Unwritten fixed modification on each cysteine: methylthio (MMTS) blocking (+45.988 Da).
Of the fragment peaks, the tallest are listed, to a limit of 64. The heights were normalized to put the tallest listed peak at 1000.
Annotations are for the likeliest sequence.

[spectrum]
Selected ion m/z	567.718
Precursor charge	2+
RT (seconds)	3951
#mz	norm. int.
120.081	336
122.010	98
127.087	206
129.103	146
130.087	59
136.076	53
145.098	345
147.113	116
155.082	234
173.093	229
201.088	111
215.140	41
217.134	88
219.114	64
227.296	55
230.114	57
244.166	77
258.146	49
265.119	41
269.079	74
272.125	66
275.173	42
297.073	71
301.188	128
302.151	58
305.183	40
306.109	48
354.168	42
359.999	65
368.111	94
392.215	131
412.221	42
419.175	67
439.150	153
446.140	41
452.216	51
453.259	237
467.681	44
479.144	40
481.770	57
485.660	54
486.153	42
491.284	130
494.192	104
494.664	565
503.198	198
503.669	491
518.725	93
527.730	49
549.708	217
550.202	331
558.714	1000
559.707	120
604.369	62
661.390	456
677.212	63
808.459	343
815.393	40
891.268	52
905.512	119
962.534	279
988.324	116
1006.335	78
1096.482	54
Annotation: none
Proposed peptides: not identified

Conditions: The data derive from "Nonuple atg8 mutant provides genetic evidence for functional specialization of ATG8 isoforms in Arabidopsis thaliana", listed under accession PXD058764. The biological material was derived from Arabidopsis thaliana. Conditions of this sample: strain: Col-0; material: seedlings, 7-day-old; extract: streptavidin pull-down of biotinylated proteins, on-bead trypsin digest. The digestion used trypsin. Tandem mass spectra were obtained on Orbitrap Exploris 480 by means of HCD fragmentation.